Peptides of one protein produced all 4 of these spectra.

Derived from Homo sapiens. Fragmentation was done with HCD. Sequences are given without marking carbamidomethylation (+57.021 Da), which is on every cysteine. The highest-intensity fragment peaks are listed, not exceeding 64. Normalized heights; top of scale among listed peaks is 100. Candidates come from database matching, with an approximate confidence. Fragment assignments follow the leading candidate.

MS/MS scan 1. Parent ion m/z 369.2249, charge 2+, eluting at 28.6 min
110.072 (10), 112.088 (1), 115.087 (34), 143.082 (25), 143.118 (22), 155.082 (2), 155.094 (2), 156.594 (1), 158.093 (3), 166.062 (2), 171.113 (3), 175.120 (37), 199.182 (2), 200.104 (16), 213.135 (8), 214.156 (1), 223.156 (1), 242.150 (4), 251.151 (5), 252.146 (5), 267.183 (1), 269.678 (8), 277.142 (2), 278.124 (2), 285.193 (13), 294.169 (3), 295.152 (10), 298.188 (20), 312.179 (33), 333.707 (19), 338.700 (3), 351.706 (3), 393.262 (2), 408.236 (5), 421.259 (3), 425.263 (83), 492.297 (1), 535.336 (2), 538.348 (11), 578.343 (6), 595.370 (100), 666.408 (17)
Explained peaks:
175.12,y1
312.18,y2
425.26,y3
538.35,y4
269.68,y4 2+
595.37,y5
298.19,y5 2+
666.41,y6
333.71,y6 2+
143.08,b2
200.10,b3
158.09,y1-NH3
294.17,y2-H2O
295.15,y2-NH3
408.24,y3-NH3
578.34,y5-NH3
115.09,a2
143.12,int(GI-CO)
171.11,int(GI)
223.16,int(IH-CO)
242.15,int(AGI)
251.15,int(IH)
421.26,int(GIIH)
110.07,Imm-H
112.09,Imm-R-NH3
Ranking:
1. AAGIIHR, firm, 99%

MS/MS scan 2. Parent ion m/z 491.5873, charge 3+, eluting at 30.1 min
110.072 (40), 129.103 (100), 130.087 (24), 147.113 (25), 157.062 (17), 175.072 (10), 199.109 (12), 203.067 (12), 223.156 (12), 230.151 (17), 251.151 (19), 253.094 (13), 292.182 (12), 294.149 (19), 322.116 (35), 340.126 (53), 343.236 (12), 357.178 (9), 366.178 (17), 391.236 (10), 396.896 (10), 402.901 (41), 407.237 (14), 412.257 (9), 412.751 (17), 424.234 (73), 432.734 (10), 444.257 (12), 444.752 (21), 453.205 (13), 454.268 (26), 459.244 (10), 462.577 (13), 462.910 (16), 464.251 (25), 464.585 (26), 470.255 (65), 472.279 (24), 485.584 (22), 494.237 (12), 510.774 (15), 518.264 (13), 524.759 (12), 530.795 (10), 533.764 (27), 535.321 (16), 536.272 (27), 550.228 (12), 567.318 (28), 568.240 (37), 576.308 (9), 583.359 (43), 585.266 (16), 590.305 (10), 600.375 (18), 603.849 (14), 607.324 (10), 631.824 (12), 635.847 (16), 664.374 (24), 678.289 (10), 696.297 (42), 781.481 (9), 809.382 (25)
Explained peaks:
147.11,y1
294.15,y2
407.24,y3
536.27,y4
664.37,y5
510.77,y8 2+
567.32,y9 2+
635.85,y10 2+
424.23,y10 3+
462.58,y11 3+
203.07,b2
340.13,b3
568.24,b5
696.30,b6
809.38,b7
533.76,b9 2+
590.31,b10 2+
129.10,y1-H2O
130.09,y1-NH3
230.15,y2-CH4SO
343.24,y3-CH4SO
472.28,y4-CH4SO
518.26,y4-H2O
600.38,y5-CH4SO
444.26,y7-H2O 2+
444.75,y7-NH3 2+
535.32,y9-CH4SO 2+
603.85,y10-CH4SO 2+
322.12,b3-H2O
550.23,b5-H2O
678.29,b6-H2O
524.76,b9-H2O 2+
175.07,a2
470.26,precursor-CH4SO 3+
485.58,precursor-H2O 3+
223.16,int(HL-CO)
251.15,int(HL)
253.09,int(DH)
357.18,int(LDQ)
366.18,int(DHL)
494.24,int(HLDQ)
110.07,Imm-H
462.91,y11 3+ M+1
Ranking:
1. SDHLDQLKEIM(ox)K, firm, 99%

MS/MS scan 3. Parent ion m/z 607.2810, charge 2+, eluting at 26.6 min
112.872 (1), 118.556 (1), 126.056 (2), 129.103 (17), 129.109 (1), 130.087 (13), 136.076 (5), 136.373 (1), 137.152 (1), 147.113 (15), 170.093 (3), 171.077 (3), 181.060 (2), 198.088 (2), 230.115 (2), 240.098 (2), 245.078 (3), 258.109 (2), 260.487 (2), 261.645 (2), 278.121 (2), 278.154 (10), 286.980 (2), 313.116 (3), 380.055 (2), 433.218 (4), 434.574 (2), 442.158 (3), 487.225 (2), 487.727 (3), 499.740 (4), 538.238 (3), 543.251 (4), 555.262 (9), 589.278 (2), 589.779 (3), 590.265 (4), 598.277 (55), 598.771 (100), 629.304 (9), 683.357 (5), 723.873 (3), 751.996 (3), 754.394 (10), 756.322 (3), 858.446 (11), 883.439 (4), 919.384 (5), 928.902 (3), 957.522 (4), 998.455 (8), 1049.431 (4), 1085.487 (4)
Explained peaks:
147.11,y1
278.15,y2
555.26,y4
683.36,y5
754.39,y6
883.44,y7
998.46,y8
499.74,y8 2+
1085.49,y9
543.25,y9 2+
129.10,y1-H2O
130.09,y1-NH3
538.24,y4-NH3
433.22,y7-H2O 2+
198.09,b2-H2O
313.12,b3-H2O
442.16,b4-H2O
756.32,b7-NH3
919.38,b8-NH3
1049.43,b9-H2O
598.28,precursor-H2O 2+
598.77,precursor-NH3 2+
245.08,int(DE)
136.08,Imm-Y
Ranking:
1. QSDEAKNYMK, firm, 99%

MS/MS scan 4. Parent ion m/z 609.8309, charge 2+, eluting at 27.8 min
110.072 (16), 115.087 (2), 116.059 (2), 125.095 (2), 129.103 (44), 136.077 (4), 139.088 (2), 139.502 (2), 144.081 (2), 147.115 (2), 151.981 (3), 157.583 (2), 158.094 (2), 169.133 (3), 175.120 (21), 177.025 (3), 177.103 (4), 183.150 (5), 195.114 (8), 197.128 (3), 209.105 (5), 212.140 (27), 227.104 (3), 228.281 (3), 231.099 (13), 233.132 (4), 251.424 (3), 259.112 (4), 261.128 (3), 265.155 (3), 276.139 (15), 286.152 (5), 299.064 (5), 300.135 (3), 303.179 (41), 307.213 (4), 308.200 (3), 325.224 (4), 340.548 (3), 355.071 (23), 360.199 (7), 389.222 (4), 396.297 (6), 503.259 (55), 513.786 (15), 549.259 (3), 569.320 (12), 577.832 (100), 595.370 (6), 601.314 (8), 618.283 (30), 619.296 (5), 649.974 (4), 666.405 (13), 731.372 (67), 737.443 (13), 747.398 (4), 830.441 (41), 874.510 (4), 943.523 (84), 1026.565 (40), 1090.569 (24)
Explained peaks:
175.12,y1
303.18,y2
503.26,y4
618.28,y5
731.37,y6
830.44,y7
943.52,y8
1090.57,y9
276.14,b2
389.22,b3
158.09,y1-NH3
286.15,y2-NH3
1026.57,y9-CH4SO
212.14,b2-CH4SO
259.11,b2-NH3
325.22,b3-CH4SO
577.83,precursor-CH4SO 2+
601.31,precursor-NH3 2+
233.13,int(M(ox)L-CO)
261.13,int(M(ox)L)
360.20,int(M(ox)LV)
Ranking:
1. KM(ox)LVLDAEQR, firm, 99%

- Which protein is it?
  Mitogen-activated protein kinase 12 (MAPK12, P53778).

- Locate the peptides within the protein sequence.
  AAGIIHR (146-152), SDHLDQLKEIMK (229-240), QSDEAKNYMK (254-263), KMLVLDAEQR (290-299).

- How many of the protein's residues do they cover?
  Of 367 residues, they cover 39 (11%).